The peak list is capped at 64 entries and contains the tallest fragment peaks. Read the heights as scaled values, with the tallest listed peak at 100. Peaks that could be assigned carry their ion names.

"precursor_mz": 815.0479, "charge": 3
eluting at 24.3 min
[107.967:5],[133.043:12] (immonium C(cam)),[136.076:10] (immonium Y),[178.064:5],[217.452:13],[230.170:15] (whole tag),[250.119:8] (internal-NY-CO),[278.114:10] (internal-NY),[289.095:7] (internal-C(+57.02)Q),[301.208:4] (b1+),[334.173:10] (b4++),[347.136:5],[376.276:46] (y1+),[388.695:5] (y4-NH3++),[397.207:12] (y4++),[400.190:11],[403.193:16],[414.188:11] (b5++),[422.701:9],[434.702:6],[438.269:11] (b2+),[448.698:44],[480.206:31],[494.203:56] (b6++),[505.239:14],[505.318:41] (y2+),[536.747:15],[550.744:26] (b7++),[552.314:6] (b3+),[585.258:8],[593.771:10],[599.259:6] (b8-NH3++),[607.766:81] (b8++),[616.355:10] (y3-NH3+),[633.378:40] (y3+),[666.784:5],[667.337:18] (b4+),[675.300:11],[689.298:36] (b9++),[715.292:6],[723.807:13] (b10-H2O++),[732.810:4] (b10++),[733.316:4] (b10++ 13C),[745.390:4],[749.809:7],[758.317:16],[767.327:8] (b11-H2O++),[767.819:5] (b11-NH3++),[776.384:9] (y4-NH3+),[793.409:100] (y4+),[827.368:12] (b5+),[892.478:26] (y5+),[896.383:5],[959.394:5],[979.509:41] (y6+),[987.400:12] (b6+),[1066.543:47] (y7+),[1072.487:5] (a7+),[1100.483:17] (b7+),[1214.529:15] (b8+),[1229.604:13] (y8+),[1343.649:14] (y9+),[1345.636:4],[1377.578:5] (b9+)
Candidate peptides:
#1 (+229.16)-AHNDC(+57.02)C(+57.02)INYSSVC(+57.02)QEK(+229.16), 99%
Molecular formula: C94[13C]8H161N27[15N]2O34S3
Error: +3.5 ppm
Bonds covered: 15 of 15
Precursor neutral mass: 2442.122 Da

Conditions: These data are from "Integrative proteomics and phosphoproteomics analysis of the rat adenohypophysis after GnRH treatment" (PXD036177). The sample is from Rattus norvegicus. Proteins were subjected to digestion with trypsin. Spectra were recorded on Q Exactive HF using HCD fragmentation.